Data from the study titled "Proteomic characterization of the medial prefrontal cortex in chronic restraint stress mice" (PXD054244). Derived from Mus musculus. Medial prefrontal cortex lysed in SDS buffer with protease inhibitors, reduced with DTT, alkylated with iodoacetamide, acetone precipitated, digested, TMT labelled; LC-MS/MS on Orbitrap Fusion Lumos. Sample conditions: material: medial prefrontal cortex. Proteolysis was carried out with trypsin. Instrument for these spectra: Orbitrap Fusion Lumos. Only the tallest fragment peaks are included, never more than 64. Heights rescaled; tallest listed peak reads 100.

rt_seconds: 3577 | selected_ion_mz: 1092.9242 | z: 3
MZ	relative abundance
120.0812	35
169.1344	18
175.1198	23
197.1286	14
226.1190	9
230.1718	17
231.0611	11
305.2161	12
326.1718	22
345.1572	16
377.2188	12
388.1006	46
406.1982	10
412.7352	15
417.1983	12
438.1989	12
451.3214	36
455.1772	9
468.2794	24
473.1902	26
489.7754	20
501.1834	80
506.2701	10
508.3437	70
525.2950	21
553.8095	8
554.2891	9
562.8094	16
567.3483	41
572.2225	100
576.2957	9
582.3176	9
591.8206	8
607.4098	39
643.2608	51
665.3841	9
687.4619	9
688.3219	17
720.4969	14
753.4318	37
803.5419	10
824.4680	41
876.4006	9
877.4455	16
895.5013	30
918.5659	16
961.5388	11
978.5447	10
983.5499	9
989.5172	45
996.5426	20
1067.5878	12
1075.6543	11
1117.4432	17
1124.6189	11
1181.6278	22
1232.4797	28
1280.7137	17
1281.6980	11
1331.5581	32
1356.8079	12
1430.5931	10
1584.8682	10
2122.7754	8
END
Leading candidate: [+304.2071]-YVWAATAGGVFQSITPVEIDM[+15.9949]IVGK[+304.2071]
Confidence: 0.90
Could also be: nothing close
Modified residues: a TMTpro tag on the N-terminus, oxidation on M21 and a TMTpro tag on K25
Molecular formula: C139[13C]14H240N30[15N]4O42S
Calculated mass: 3275.7761 Da
Bond coverage: 14 of 24
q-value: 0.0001
Source protein: Profilin-2 (Pfn2, Q9JJV2)
Organism: Mus musculus
Measured neutral mass: 3275.751 Da
Stretches of unproven order: F11-M21
Ions assigned: {"y1": 451.3214, "y2": 508.3437, "y3": 607.4098, "y4": 720.4969, "b1": 468.2794, "b2": 567.3483, "b3": 753.4318, "b4": 824.4680, "b5": 895.5013, "b6": 996.5426, "b7": 1067.5878, "b8": 1124.6189, "b9": 1181.6278, "b10": 1280.7137, "y6-CH4SO": 918.5659, "y10-CH4SO": 1356.8079, "b6-H2O": 978.5447, "internal PVE": 326.1718, "imm. F": 120.0812, "cleaved tag": 305.2161}